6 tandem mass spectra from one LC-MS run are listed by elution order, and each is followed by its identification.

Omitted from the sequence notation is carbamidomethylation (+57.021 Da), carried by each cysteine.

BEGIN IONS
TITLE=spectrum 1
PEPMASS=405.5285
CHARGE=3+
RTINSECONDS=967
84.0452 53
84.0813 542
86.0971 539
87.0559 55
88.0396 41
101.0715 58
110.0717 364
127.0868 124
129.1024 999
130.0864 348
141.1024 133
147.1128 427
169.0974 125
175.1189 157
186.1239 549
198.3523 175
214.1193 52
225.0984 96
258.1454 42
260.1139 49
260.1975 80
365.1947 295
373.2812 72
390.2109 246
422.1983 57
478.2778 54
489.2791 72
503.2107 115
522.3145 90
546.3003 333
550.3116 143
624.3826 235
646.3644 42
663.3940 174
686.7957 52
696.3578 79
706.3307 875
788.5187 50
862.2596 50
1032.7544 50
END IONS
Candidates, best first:
- NVASHCGVNTR	99%
Fragment assignments:
  87.0559 a1
  110.0717 immonium H
  175.1189 y1
  186.1239 a2
  214.1193 b2
  258.1454 internal-VAS
  390.2109 y3
  422.1983 y7^2
  489.2791 y4
  546.3003 y5
  706.3307 y6
Probable second peptide in the scan: GKNHLIK [z=2] - y1 147.1128, y2 260.1975, y3 373.2812, b5 550.3116, y5 624.3826, b6 663.3940

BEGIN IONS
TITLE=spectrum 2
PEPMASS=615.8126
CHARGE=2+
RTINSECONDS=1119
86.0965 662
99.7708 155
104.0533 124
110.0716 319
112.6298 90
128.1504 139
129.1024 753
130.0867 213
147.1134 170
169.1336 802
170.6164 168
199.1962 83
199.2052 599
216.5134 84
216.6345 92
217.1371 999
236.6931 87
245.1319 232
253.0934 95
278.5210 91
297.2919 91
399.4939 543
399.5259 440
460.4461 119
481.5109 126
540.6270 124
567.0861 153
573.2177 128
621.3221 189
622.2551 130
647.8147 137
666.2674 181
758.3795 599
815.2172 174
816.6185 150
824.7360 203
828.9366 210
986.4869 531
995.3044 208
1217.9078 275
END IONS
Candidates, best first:
- IMLDHDSSGKK	90%
Fragment assignments:
  86.0965 immonium L/I
  104.0533 immonium M
  110.0716 immonium H
  129.1024 y1-18
  130.0867 y1-17
  147.1134 y1
  217.1371 a2
  245.1319 b2
  621.3221 y6
  758.3795 y7
  986.4869 y9

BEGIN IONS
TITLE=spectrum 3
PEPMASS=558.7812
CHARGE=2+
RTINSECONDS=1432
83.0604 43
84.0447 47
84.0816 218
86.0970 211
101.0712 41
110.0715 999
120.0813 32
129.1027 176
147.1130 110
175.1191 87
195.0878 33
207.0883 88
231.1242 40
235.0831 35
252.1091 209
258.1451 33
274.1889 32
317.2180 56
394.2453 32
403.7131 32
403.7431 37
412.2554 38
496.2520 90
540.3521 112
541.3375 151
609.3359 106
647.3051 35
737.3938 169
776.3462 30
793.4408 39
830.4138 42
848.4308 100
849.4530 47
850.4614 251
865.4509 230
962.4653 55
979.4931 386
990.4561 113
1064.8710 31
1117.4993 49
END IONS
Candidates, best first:
- HNQQLSSFR	99%
Fragment assignments:
  84.0447 immonium Q-17
  86.0970 immonium L/I
  101.0712 immonium Q
  110.0715 immonium H
  120.0813 immonium F
  175.1191 y1
  235.0831 b2-17
  252.1091 b2
  496.2520 y4
  609.3359 y5
  737.3938 y6
  848.4308 y7-17
  865.4509 y7
  962.4653 y8-17
  979.4931 y8

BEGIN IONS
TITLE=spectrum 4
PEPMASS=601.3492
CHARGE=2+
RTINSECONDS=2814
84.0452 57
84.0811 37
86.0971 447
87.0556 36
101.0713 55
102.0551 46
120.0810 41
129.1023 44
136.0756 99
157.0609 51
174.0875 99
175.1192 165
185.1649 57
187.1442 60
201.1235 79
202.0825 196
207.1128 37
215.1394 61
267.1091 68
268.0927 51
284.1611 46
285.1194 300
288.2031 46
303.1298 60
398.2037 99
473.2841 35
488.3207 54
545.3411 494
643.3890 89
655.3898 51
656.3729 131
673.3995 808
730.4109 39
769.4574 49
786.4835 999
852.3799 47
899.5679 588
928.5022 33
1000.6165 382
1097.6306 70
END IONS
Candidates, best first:
- NSTLLQGSIIR	99%
Fragment assignments:
  84.0452 immonium Q-17
  86.0971 immonium L/I
  87.0556 a1
  101.0713 immonium Q
  174.0875 a2
  175.1192 y1
  187.1442 internal-TL-28
  201.1235 internal-SI
  202.0825 b2
  215.1394 internal-TL
  285.1194 b3-18
  288.2031 y2
  303.1298 b3
  398.2037 b4-18
  488.3207 y4
  545.3411 y5
  655.3898 y6-18
  656.3729 y6-17
  673.3995 y6
  769.4574 y7-17
  786.4835 y7
  899.5679 y8
  1000.6165 y9

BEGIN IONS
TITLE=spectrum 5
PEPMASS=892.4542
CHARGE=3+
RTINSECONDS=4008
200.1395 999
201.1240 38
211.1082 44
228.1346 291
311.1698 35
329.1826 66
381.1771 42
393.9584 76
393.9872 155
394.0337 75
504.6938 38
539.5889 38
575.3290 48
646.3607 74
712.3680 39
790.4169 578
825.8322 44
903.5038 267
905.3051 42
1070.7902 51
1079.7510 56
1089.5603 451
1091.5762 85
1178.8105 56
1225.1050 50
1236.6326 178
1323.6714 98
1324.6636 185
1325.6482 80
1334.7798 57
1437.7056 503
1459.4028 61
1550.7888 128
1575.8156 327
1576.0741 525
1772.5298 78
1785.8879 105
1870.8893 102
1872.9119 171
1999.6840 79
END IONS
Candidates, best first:
- NITSSTTVSSFLNSFGEIGSAGQSKR	90%
Fragment assignments:
  200.1395 a2
  201.1240 internal-TV
  211.1082 b2-17
  228.1346 b2
  311.1698 b3-18
  329.1826 b3
  575.3290 y5
  646.3607 y6
  790.4169 y8
  903.5038 y9
  1089.5603 y11
  1236.6326 y12
  1323.6714 y13
  1437.7056 y14
  1550.7888 y15

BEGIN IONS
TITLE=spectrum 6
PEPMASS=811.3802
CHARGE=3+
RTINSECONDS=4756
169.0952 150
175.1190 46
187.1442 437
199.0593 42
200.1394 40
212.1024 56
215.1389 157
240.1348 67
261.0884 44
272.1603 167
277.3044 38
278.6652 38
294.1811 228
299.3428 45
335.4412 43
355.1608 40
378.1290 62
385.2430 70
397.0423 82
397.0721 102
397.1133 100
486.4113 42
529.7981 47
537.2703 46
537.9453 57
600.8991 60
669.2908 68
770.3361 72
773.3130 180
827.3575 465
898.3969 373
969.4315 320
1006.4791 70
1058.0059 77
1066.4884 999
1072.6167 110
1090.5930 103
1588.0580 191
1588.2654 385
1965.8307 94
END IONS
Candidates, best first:
- TLGLVDDFYNIDPAAGTMEDFK	90%
Fragment assignments:
  169.0952 internal-PA
  187.1442 a2
  215.1389 b2
  240.1348 internal-PAA
  261.0884 internal-ME
  272.1603 b3
  294.1811 y2
  355.1608 internal-DPAA
  378.1290 internal-DDF
  385.2430 b4
  669.2908 y5
  770.3361 y6
  827.3575 y7
  898.3969 y8
  969.4315 y9
  1006.4791 b9-18
  1066.4884 y10

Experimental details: The sample was prepared from Schistosoma mansoni. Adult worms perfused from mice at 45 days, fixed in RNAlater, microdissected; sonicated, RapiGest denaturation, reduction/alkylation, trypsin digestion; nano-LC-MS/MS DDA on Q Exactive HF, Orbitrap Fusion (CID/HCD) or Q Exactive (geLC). Protein digestion was performed with trypsin.